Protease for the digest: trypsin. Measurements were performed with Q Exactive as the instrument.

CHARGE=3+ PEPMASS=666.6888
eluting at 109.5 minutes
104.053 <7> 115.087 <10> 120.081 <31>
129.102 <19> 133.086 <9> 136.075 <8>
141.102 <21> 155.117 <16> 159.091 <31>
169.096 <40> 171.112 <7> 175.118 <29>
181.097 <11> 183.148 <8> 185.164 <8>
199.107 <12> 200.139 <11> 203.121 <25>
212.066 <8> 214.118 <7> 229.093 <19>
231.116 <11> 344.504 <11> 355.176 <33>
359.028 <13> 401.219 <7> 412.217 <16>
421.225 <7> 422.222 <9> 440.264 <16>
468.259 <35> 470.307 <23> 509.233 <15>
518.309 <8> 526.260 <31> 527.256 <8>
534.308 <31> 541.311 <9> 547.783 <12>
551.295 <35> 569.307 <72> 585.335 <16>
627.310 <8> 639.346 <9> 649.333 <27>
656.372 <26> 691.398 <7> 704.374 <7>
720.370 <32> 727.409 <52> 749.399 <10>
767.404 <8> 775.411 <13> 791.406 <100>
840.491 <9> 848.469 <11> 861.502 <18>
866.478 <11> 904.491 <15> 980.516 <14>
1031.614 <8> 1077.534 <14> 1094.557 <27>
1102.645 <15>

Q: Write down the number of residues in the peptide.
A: 18 residues long.

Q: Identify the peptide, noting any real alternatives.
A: PAWLTPTVNNIAADLM[Oxidation]VR [high]

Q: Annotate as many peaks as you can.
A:
- 791.406: y7
- 569.307: b5
- 727.409: y7-CH4SO
- 169.096: b2
- 468.259: b4
- 551.295: b5-H2O
- 355.176: b3
- 720.370: y6
- 159.091: immonium W
- 526.260: internal PTVNN
- 534.308: y4
- 175.118: y1
- 649.333: y5
- 1094.557: b10
- 656.372: y6-CH4SO
- 470.307: y4-CH4SO
- 141.102: a2
- 229.093: internal NN
- 585.335: y5-CH4SO
- 412.217: internal PTVN
- 440.264: a4
- 904.491: y8
- 980.516: b9
- 1077.534: b10-NH3
- 199.107: internal TP
- 848.469: b8-H2O
- 181.097: internal TP-H2O
- 866.478: b8
- 749.399: b7-H2O
- 541.311: a5
- 639.346: internal PTVNNI
- 840.491: y8-CH4SO
- 767.404: b7
- 171.112: internal TP-CO
- 214.118: internal VN
- 104.053: immonium M
- 421.225: y3
- 401.219: internal WLT

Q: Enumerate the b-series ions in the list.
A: b2, b3, b4, b5, b7, b8, b9 and b10.

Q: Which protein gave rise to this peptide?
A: Glycerol-3-phosphate acyltransferase (plsB, P58130, Escherichia coli), residues 498 to 515.

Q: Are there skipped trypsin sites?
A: Zero missed sites.